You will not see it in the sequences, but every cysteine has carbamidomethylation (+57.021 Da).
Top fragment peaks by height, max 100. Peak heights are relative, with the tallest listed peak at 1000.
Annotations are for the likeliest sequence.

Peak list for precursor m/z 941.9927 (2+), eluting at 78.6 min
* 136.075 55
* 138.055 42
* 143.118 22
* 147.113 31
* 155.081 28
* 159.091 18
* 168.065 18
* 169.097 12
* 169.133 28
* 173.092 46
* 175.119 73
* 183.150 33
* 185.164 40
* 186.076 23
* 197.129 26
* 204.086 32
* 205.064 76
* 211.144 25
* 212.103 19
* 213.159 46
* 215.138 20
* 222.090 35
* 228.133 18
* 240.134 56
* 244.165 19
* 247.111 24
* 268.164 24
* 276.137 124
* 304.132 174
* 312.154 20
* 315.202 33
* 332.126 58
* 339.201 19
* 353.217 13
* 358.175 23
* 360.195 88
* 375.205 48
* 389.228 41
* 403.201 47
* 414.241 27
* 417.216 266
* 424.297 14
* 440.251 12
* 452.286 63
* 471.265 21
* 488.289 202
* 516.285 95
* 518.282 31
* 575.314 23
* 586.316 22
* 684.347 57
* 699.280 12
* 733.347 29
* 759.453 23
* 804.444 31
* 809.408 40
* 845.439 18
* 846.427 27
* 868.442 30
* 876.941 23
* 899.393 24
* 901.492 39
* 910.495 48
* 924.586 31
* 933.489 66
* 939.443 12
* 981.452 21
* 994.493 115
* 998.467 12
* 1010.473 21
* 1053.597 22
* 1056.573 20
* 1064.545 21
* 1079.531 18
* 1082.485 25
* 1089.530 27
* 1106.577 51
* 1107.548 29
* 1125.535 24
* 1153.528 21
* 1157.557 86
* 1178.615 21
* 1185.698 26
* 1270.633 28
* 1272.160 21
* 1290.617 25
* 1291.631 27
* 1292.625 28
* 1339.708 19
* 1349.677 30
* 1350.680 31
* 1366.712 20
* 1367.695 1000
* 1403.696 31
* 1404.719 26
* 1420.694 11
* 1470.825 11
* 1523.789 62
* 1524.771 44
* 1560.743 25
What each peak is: 1367.695 = y12; 417.216 = b4; 488.289 = a5; 304.132 = VM(+15.99)G internal; 994.493 = y9; 516.285 = b5; 360.195 = b3; 1157.557 = y10; 205.064 = M(+15.99)G internal; 175.119 = y1; 452.286 = b5-CH4SO; 1523.789 = y14; 684.347 = y12 2+; 136.075 = immonium Y; 403.201 = VM(+15.99)GV internal; 213.159 = b2; 809.408 = y7; 185.164 = a2; 183.150 = PL-CO internal; 1350.680 = y12-NH3; 1349.677 = y12-H2O; 1270.633 = y11; 169.133 = VP-CO internal; 1292.625 = b12-NH3 13C; 1291.631 = b12-NH3; 197.129 = VP internal; 211.144 = PL internal; 247.111 = VM(+15.99) internal; 876.941 = y16-NH3 2+; 575.314 = y5; 358.175 = y3-NH3; 353.217 = b4-CH4SO
Putative peptide: LVM(+15.99)GVPLYGQSFSLAER (99%)
Formula: C85H135N21O25S; Error: +2.6 ppm; Cleavages seen: 10 of 16; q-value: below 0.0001; Protein: Chitinase (A0A7M7QHC3); Position in protein: 1631-1647; Species: Nasonia vitripennis; Stretches of unproven order: L1-V2, G9-Q10, S11-F12, S13-E16

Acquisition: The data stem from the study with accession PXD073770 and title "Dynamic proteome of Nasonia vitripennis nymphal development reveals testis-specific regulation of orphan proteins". The sample comes from Nasonia vitripennis. The protein sample was treated with trypsin for digestion. The peptides were measured on Q Exactive HF.